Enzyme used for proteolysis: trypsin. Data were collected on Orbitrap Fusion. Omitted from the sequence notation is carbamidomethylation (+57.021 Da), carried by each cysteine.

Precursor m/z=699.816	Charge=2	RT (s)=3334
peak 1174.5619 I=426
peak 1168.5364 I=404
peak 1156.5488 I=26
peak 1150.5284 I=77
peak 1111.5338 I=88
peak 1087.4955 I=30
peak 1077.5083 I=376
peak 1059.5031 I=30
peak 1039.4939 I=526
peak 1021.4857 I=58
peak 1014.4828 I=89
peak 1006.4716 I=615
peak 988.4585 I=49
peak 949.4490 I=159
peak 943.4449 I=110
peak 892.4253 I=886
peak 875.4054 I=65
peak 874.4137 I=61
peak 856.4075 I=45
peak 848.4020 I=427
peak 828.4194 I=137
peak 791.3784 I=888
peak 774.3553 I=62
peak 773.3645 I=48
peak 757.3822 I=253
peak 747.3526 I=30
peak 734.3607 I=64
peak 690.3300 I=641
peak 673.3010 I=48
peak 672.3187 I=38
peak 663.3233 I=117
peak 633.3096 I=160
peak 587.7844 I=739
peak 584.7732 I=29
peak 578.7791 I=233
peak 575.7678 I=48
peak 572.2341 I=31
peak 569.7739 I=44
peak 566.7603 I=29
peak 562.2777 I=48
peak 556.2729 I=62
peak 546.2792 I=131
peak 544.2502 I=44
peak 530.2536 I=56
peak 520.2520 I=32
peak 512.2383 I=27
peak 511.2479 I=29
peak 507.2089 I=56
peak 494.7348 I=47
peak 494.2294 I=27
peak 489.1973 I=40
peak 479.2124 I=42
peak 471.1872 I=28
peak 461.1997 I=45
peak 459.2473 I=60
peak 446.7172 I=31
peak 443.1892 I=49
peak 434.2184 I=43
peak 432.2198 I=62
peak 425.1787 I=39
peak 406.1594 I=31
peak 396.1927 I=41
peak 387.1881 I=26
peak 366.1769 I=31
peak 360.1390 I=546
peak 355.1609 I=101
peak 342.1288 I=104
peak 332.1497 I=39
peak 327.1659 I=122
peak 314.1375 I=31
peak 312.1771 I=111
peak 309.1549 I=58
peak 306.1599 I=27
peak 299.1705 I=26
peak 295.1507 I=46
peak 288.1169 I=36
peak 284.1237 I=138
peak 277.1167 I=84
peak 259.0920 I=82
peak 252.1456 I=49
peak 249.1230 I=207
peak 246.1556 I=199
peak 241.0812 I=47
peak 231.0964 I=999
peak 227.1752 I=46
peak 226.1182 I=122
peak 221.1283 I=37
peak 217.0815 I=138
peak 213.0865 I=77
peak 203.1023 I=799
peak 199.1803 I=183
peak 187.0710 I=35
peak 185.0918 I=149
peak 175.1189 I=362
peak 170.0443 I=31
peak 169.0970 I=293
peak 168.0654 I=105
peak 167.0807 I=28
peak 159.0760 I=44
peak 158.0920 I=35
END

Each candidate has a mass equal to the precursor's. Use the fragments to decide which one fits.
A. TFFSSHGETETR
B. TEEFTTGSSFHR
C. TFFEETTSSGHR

B, peptide TEEFTTGSSFHR. Series b and y, matched ions: 5 for A, 17 for B and 7 for C.

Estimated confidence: 99%
Fragment annotation:
175.1189 y1
312.1771 y2
459.2473 y3
546.2792 y4
633.3096 y5
690.3300 y6
791.3784 y7
396.1927 y7++
892.4253 y8
446.7172 y8++
1039.4939 y9
520.2520 y9++
1168.5364 y10
584.7732 y10++
231.0964 b2
360.1390 b3
507.2089 b4
158.0920 y1-NH3
295.1507 y2-NH3
672.3187 y6-H2O
673.3010 y6-NH3
773.3645 y7-H2O
774.3553 y7-NH3
387.1881 y7-H2O++
874.4137 y8-H2O
875.4054 y8-NH3
1021.4857 y9-H2O
511.2479 y9-H2O++
1150.5284 y10-H2O
575.7678 y10-H2O++
213.0865 b2-H2O
342.1288 b3-H2O
489.1973 b4-H2O
203.1023 a2
479.2124 a4
159.0760 internal-TG
221.1283 internal-FT-CO
241.0812 internal-EE-H2O
249.1230 internal-FT
259.0920 internal-EE
277.1167 internal-EF
406.1594 internal-EEF
Probably co-isolated: TDAPADAPLDADAR, 2+, precursor 699.82. Ions: b2 217.0815, y2 246.1556, b3 288.1169, y4 432.2198, y7 757.3822, y8 828.4194, y9 943.4449, y10 1014.4828, y11 1111.5338